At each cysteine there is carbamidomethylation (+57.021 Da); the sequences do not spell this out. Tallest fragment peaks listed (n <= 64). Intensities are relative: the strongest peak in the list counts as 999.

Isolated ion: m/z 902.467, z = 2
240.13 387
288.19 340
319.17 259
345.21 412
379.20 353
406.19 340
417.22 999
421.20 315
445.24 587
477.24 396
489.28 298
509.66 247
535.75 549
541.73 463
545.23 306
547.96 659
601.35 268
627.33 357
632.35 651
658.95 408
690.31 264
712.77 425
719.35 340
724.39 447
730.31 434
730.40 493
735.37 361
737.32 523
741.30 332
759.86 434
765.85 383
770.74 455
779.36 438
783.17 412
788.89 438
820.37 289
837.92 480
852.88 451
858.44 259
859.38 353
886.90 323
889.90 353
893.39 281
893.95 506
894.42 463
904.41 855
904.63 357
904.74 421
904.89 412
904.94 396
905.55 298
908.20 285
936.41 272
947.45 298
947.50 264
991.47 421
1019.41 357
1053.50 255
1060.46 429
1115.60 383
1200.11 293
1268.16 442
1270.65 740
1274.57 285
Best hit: IYEKPNSIEELAELR (0.90)
Mods: none
Molecular formula: C80H130N20O27
Calculated mass: 1802.9414 Da
Neutral mass: 1802.919 Da
Identified fragments: y11 (1270.65), precursor-NH3 2+ (893.95), y6 (730.40), y11-NH3 2+ (627.33), b3 (406.19), y5 (601.35)

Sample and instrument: Recorded for this sample: organism: Macaca fascicularis; material: sperm. Digested with trypsin. Acquired on timsTOF Pro.